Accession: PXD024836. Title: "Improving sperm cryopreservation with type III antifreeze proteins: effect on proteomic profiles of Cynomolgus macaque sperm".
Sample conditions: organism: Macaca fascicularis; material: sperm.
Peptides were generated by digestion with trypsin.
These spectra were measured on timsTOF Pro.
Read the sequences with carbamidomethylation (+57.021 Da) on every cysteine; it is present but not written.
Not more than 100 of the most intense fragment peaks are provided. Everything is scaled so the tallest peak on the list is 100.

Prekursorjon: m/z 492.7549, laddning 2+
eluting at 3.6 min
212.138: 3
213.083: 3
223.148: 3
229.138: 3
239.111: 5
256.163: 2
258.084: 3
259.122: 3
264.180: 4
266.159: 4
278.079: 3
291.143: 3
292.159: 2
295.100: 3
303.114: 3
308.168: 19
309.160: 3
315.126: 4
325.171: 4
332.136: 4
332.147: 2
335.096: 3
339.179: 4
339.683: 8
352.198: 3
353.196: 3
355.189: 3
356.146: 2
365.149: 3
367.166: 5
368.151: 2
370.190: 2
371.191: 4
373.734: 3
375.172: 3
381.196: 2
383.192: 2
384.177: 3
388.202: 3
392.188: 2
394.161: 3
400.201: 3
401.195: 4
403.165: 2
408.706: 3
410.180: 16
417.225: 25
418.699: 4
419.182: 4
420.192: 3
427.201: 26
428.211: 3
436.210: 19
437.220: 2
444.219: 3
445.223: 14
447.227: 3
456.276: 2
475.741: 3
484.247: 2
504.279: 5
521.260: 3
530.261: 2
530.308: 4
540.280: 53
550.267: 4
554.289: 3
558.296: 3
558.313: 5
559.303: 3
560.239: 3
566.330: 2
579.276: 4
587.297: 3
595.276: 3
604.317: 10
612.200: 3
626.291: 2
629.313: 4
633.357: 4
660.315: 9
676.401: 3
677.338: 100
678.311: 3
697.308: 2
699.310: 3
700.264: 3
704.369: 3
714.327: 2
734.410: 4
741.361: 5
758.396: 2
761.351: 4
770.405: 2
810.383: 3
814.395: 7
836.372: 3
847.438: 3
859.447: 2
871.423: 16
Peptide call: IGHHIHDR
Probability correct: 98%
Other candidates: none close
Modifications: none | Formula: C42H65N17O11 | Calculated mass: 983.5049 Da | Bond coverage: 6 of 7 | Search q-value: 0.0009 | Precursor neutral mass: 983.495 Da | Peptide ends: one end was not made by the enzyme
Marked peaks:
308.168 b3
339.179 y5^2
388.202 int. HHI
410.180 y3-NH3
427.201 y3
436.210 y7^2
445.223 b4
484.247 precursor-NH3^2
540.280 y4
558.313 b5
660.315 y5-NH3
677.338 y5
810.383 b7
814.395 y6
871.423 y7